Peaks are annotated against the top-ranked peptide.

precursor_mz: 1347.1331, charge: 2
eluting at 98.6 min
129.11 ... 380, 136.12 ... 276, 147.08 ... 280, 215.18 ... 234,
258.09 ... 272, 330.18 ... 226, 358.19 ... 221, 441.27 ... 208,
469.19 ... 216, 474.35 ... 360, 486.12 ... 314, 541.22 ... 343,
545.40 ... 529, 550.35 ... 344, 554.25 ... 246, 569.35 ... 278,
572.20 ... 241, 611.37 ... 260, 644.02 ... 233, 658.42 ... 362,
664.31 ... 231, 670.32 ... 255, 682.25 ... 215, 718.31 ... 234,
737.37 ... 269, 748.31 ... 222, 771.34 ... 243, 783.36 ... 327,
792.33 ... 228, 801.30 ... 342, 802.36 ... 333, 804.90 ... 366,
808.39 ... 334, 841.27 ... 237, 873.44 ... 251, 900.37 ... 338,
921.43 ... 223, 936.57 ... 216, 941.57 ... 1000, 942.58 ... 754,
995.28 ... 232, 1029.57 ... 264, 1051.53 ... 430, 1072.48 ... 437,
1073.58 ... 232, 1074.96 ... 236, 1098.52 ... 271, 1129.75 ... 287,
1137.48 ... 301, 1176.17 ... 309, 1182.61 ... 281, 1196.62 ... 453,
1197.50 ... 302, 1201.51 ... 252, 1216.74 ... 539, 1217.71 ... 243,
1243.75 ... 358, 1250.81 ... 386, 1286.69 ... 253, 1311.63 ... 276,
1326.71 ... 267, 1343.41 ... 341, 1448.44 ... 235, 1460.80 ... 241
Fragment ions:
  147.08 y1+ +K
  474.35 y4+ +TLL
  545.40 y5+ +A
  658.42 y6+ +I
  941.57 y9+ +PAD
  1072.48 y10+ +M
  1216.74 y12+ +GS
  1460.80 y14+ +DE
  486.12 b4+
  718.31 b6+ +MT
  129.11 y1-H2O+
  664.31 y13-H2O++
  469.19 b4-NH3+
  801.30 b7-H2O+
  900.37 b8-H2O+
  215.18 a2+
  942.58 y9+ isotope
  1073.58 y10+ isotope
  1217.71 y12+ isotope
Match: LEQDMTTVDEADEGSMPADIATLLK
P(correct): 90%
PTMs: none
Theoretical neutral mass: 2692.2459 Da
Matched intensity: 37%
Cleavages seen: 10 of 24

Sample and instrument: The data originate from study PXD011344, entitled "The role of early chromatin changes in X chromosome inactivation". Sample organism: Mus musculus. Sample conditions: strain: TX1072 female embryonic stem cell line or derived clone; material: embryonic stem cell nuclear extract; extract: anti-FLAG immunoprecipitation, on-bead digest. The protease here was trypsin. Acquired on Orbitrap Fusion with HCD. Fragments were measured at unit resolution, so match them within 0.5 m/z.